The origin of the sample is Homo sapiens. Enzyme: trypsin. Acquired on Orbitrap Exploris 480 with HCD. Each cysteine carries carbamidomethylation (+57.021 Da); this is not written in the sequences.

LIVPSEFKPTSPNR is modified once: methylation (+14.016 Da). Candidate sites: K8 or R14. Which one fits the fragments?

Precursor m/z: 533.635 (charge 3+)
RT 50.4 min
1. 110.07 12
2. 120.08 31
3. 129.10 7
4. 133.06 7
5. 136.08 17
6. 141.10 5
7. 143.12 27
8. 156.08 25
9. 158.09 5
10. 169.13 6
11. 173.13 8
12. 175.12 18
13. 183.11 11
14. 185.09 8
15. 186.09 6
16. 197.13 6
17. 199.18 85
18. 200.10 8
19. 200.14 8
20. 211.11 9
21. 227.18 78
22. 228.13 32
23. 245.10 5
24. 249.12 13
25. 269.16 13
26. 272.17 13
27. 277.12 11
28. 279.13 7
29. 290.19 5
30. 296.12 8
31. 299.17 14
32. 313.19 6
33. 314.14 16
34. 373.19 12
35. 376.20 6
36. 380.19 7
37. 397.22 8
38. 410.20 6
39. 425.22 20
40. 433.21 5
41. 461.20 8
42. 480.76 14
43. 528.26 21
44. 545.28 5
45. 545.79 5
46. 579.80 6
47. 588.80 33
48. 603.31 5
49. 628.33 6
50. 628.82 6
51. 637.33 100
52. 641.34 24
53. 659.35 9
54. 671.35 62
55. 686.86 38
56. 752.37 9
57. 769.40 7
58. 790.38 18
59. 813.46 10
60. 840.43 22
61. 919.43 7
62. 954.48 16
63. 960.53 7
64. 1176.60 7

The peptide is LIVPSEFK[+14.0157]PTSPNR, with the modification on K8. Agreement with y1 at 175.12 and y6 at 671.35 is found for K8 but not for R14.

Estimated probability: 90%
Fragment ions: 637.33 (y11^2), 199.18 (a2), 227.18 (b2), 671.35 (y6), 686.86 (y12^2), 588.80 (y10^2), 120.08 (imm(F)), 425.22 (y11^3), 175.12 (y1), 480.76 (y8^2), 249.12 (internal EF-28), 277.12 (internal EF), 813.46 (y7), 461.20 (internal PSEF), 185.09 (internal PS), 1176.60 (y10), 960.53 (y8), 279.13 (y5-17^2), 197.13 (internal VP), 579.80 (y10-18^2), 169.13 (internal VP-28), 628.82 (y11-17^2), 158.09 (y1-17), 545.79 (y9^2+i), 290.19 (internal FK[+14.0157]), 545.28 (y9^2), 603.31 (internal PSEFK[+14.0157])